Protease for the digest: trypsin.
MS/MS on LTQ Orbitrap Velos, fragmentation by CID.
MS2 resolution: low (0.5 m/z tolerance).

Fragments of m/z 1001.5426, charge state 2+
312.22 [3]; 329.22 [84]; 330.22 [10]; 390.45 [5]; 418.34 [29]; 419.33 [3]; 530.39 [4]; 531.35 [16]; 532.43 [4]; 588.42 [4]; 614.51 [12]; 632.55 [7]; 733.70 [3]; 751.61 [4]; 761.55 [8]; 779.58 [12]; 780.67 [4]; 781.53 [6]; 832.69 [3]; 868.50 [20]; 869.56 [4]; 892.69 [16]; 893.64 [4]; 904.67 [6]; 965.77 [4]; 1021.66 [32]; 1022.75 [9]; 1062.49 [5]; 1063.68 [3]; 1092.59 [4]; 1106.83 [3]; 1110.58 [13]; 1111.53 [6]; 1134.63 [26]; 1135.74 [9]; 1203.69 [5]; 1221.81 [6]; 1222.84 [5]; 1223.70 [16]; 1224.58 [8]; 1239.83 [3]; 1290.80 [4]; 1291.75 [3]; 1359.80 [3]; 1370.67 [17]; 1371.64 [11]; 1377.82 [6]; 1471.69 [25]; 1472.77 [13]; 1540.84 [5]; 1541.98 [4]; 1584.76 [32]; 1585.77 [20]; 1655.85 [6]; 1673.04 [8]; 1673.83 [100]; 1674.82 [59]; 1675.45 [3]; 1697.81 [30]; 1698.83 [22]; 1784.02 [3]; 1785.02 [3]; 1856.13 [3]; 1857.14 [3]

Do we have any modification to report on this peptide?
Yes, list an iTRAQ 8-plex tag on the N-terminus.

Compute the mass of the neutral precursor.
The neutral mass is 2001.071 Da, from (m/z − 1.00728) × 2.

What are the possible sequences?
[iTRAQ8plex]-LLTFLEISSSYDPGR
Confidence: 0.99

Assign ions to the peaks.
  312.22 y3-NH3+
  329.22 y3+
  390.45 a1+
  418.34 b1+
  419.33 b1+ isotope
  531.35 b2+
  532.43 b2+ isotope
  614.51 b3-H2O+
  632.55 b3+
  751.61 a4+
  761.55 b4-H2O+
  779.58 b4+
  780.67 b4+ isotope
  781.53 y7+
  868.50 y8+
  869.56 y8+ isotope
  892.69 b5+
  893.64 b5+ isotope
  1021.66 b6+
  1022.75 b6+ isotope
  1092.59 y10-H2O+
  1106.83 a7+
  1110.58 y10+
  1111.53 y10+ isotope
  1134.63 b7+
  1135.74 b7+ isotope
  1203.69 b8-H2O+
  1221.81 b8+
  1222.84 b8+ isotope
  1223.70 y11+
  1224.58 y11+ isotope
  1290.80 b9-H2O+
  1291.75 b9-H2O+ isotope
  1370.67 y12+
  1371.64 y12+ isotope
  1377.82 b10-H2O+
  1471.69 y13+
  1472.77 y13+ isotope
  1540.84 b11-H2O+
  1541.98 b11-H2O+ isotope
  1584.76 y14+
  1585.77 y14+ isotope
  1655.85 b12-H2O+
  1673.83 b12+
  1674.82 b12+ isotope

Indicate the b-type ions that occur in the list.
b1, b2, b3, b4, b5, b6, b7, b8 and b12.

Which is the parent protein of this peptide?
VPS39 subunit of HOPS complex (Vps39, A0A0G2KA50, Rattus norvegicus), residues 662 to 676.

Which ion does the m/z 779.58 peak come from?
The peak at m/z 779.58 is assigned to b4+, which represents the first 4 residues (LLTF), charge 1+.